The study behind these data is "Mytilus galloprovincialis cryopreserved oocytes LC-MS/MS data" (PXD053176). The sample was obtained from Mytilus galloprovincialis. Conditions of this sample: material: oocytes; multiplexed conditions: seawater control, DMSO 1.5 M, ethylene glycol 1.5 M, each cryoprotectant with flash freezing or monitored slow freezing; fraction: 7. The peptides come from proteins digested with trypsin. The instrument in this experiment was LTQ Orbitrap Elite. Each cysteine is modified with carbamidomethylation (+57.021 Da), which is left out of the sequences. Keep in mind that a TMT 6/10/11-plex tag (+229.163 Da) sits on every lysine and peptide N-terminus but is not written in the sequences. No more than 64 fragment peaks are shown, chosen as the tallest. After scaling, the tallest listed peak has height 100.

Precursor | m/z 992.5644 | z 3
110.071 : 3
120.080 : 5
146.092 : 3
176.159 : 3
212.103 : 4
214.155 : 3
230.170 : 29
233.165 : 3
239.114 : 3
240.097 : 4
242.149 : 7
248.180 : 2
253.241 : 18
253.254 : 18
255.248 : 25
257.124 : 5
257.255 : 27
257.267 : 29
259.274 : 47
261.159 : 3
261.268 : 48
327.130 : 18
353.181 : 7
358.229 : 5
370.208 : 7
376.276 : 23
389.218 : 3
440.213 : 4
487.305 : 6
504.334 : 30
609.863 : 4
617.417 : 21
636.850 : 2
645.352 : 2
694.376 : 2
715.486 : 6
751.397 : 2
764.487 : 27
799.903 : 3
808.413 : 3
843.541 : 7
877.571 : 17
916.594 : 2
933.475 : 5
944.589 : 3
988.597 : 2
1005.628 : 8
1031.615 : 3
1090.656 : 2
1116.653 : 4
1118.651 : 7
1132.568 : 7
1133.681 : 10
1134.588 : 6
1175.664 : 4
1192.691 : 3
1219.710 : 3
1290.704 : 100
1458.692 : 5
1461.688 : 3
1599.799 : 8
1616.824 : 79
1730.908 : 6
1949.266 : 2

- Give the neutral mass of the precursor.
  It comes to 2974.671 Da, via (m/z − 1.00728) × 3.

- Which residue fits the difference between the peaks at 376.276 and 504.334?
  The observed gap, 128.058, agrees with the residue mass of glutamine (Q), 128.059.

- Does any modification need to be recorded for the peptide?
  None.

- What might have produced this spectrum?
  QKQTSSGDPNDLIQQLFIQK
Match probability: 0.99

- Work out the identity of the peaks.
  120.080 (imm F), 212.103 (internal-PN), 214.155 (internal-IQ-CO), 230.170 (intact tag), 233.165 (internal-LF-CO), 242.149 (internal-IQ), 257.124 (internal-QQ), 261.159 (internal-LF), 327.130 (internal-DPN), 358.229 (b(1)), 370.208 (internal-IQQ), 376.276 (y(1)), 389.218 (internal-QLF), 440.213 (internal-PNDL), 487.305 (y(2)-NH3), 504.334 (y(2)), 617.417 (y(3)), 636.850 (b(8)-H2O++), 694.376 (b(9)++), 715.486 (b(2)), 751.397 (b(10)++), 764.487 (y(4)), 799.903 (b(11)-H2O++), 843.541 (b(3)), 877.571 (y(5)), 916.594 (a(4)), 944.589 (b(4)), 988.597 (y(6)-NH3), 1005.628 (y(6)), 1031.615 (b(5)), 1090.656 (a(6)), 1116.653 (y(7)-NH3), 1118.651 (b(6)), 1133.681 (y(7)), 1175.664 (b(7)), 1290.704 (b(8)), 1599.799 (b(11)-NH3), 1616.824 (b(11))

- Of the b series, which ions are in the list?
  b1, b2, b3, b4, b5, b6, b7, b8, b9, b10 and b11.

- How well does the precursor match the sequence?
  Referenced to the computed m/z of 992.5638, the error is +0.6 ppm.